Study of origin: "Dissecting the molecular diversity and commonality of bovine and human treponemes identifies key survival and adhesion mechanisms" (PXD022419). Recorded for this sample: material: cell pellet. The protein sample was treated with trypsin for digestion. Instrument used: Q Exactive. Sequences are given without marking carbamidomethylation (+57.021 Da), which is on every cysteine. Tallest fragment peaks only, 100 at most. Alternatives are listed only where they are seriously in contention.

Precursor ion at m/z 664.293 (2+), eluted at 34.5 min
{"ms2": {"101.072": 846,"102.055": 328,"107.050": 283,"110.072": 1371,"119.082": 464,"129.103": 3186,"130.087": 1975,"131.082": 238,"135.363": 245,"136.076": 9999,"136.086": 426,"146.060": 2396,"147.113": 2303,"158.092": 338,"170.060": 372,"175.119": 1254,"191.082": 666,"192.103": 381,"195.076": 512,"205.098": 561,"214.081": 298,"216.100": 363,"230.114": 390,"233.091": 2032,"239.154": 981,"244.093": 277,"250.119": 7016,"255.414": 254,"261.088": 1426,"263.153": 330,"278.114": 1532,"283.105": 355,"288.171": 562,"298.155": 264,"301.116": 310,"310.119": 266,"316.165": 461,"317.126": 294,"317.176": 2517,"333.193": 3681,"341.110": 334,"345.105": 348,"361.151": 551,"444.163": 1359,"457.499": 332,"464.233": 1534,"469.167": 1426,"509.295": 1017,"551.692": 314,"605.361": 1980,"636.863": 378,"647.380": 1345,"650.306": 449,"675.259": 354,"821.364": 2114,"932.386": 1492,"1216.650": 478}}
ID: NYTQGNGEMWK
How sure: 99%
Chemical formula: C57H82N16O19S | Explained intensity: 56% | Backbone bonds with an ion: 5 of 10 | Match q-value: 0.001 | Source protein: Tetratricopeptide repeat protein (HMPREF9195_00650, A0AA87NNT1) | Protein positions: 392-402 | Measured neutral mass: 1326.571 Da | Order not shown by the fragments: N1-Y2, T3-Q4, G5-E8
Peak labels: 136.08 [immonium Y], 250.12 [a2], 333.19 [y2], 129.10 [y1-H2O], 147.11 [y1], 821.36 [y7], 130.09 [y1-NH3], 464.23 [y3], 278.11 [b2], 261.09 [b2-NH3], 101.07 [immonium Q], 361.15 [b3-H2O], 316.17 [y2-NH3], 230.11 [internal TQ], 283.11 [internal NGE-H2O], 102.06 [immonium E], 301.12 [internal NGE]